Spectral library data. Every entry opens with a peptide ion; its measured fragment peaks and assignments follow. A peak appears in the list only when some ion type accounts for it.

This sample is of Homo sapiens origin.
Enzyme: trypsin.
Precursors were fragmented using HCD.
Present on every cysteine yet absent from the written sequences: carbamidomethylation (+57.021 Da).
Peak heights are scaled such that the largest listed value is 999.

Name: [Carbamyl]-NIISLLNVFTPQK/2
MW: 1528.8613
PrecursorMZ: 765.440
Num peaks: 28
120.080 551 imm F
129.102 329 y1-H2O
130.086 141 y1-NH3
147.113 157 y1
158.056 841 b1
173.128 92 IS-CO internal
201.123 194 IS internal
226.117 359 PQ internal
228.135 82 LN internal
243.145 286 a2
258.144 77 y2-NH3
271.139 999 b2
372.222 978 y3
384.223 261 b3
408.224 230 y7-H2O^2+
453.245 532 b4-H2O
471.257 184 b4
473.270 544 y4
566.335 303 b5-H2O
620.335 85 y5
719.404 90 y6
794.441 93 b7-NH3
833.450 261 y7
910.529 87 b8
946.537 316 y8
1059.606 226 y9
1146.655 590 y10
1259.719 207 y11
Certainty: 90%

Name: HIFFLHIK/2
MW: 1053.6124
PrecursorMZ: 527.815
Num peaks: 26
110.072 999 imm H
120.082 16 imm F
129.103 103 y1-H2O
130.087 76 y1-NH3
147.113 116 y1
223.156 893 a2
242.187 22 y2-H2O
251.151 579 b2
260.198 145 y2
295.145 18 FF internal
364.238 28 LHI internal
380.209 81 b3-H2O
397.257 141 y3
398.219 349 b3
408.229 22 IFF internal
510.341 53 y4
517.292 82 a4
545.289 214 b4
630.378 109 a5
657.407 52 y5
658.372 362 b5
767.440 50 a6
795.432 90 b6
804.479 397 y6
908.515 16 b7
917.565 128 y7
Certainty: 99%

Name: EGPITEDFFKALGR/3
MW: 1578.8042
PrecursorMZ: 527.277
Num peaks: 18
102.055 72 a1
120.081 553 imm F
159.076 76 a2
175.119 82 y1
187.071 83 b2
232.140 54 y2
266.112 266 b3-H2O
346.122 57 TED internal
416.260 208 y4
465.254 163 y12^3+
477.263 62 y8^2+
532.784 45 y9-H2O^2+
541.780 139 y9^2+
544.358 145 y5
592.307 999 y10^2+
648.849 68 y11^2+
691.420 83 y6
953.518 76 y8
Certainty: 99%

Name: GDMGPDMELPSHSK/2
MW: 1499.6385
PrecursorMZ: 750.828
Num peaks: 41
104.053 516 imm M
110.072 105 imm H
127.087 68 GP-CO internal
129.103 80 y1-H2O
130.087 42 y1-NH3
147.113 67 y1
155.082 49 GP internal
173.056 38 b2
189.071 44 MG internal
213.087 190 PD internal
225.099 53 SH internal
234.145 186 y2
261.090 40 ME internal
270.109 212 GPD internal
286.086 65 b3-H2O
304.096 80 b3
322.151 41 PSH internal
344.128 49 PDM internal
353.192 47 y3-H2O
361.118 88 b4
371.204 152 y3
401.149 92 DMGP internal
409.184 48 PSHS internal
458.237 105 y4
473.170 67 PDME internal
537.279 131 y5-H2O
555.289 999 y5
561.766 43 y10-H2O^2+
570.773 311 y10^2+
586.254 43 PDMEL internal
590.279 56 y11-H2O^2+
599.283 254 y11^2+
664.802 127 y12^2+
668.374 310 y6
741.823 41 prec-H2O^2+
779.407 67 y7-H2O
797.417 282 y7
928.460 233 y8
1043.483 144 y9
1140.540 263 y10
1197.559 198 y11
Certainty: 99%

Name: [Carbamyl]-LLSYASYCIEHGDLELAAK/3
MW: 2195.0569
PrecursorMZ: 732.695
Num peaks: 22
129.102 999 a1
136.076 538 imm Y
147.113 199 y1
157.097 614 b1
159.077 91 AS internal
218.150 330 y2
223.108 324 SY-CO internal
251.103 270 SY internal
270.181 313 b2
289.188 233 y3
304.130 92 SYA-H2O internal
322.141 165 SYA internal
339.203 308 b3-H2O
357.213 92 b3
402.271 159 y4
644.401 116 y6
816.448 181 y8
838.906 102 y15^2+
953.504 384 y9
963.948 96 y17^2+
1082.552 175 y10
1355.666 186 y12
Certainty: 99%